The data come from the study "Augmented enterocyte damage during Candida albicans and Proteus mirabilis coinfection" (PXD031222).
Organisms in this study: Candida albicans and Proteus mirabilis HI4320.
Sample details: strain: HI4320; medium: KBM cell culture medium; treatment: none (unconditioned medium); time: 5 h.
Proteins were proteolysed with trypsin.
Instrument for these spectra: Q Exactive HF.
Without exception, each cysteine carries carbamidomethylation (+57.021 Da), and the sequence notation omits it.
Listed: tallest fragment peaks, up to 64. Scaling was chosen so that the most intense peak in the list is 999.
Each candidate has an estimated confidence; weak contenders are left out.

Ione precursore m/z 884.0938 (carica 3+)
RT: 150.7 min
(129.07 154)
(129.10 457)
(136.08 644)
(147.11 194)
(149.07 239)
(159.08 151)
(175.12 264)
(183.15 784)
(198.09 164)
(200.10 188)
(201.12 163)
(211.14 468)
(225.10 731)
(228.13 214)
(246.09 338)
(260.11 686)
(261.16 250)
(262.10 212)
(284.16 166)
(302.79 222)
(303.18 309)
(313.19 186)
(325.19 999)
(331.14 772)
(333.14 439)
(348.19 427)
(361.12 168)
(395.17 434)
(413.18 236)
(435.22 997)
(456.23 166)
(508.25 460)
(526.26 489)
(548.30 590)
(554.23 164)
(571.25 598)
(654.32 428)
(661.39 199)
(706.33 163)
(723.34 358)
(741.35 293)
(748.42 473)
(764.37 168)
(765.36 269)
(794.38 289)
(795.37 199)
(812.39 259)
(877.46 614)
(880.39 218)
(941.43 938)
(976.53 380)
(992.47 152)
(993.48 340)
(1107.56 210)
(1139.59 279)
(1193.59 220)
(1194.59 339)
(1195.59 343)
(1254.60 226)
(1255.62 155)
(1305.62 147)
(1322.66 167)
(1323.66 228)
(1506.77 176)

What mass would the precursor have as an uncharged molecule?
Neutral mass = 3 × (m/z − 1.00728) = 2649.260 Da.

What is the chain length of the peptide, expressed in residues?
24 residues long.

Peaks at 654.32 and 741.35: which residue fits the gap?
The gap amounts to 87.03; the matching residue is serine (S) at residue mass 87.03.

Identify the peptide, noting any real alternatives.
1. SHSTIQSAEPLNMDYVESLLSSNK: 0.99

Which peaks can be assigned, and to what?
- y1-H2O, 129.10
- Imm-Y, 136.08
- y1, 147.11
- internal-SA, 159.08
- internal-PL-CO, 183.15
- b4-H2O^2, 198.09
- internal-SL, 201.12
- internal-PL, 211.14
- b2, 225.10
- internal-LN, 228.13
- internal-NM, 246.09
- y2, 261.16
- internal-PLN, 325.19
- y3, 348.19
- internal-NMD, 361.12
- b4-H2O, 395.17
- b4, 413.18
- y4, 435.22
- internal-PLNM, 456.23
- b5-H2O, 508.25
- b5, 526.26
- y5, 548.30
- internal-PLNMD, 571.25
- b6, 654.32
- y6, 661.39
- b7-H2O, 723.34
- b7, 741.35
- y7, 748.42
- b8-H2O, 794.38
- b8-NH3, 795.37
- b8, 812.39
- y8, 877.46
- b9, 941.43
- y9, 976.53
- y10, 1139.59

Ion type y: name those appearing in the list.
y1, y2, y3, y4, y5, y6, y7, y8, y9 and y10.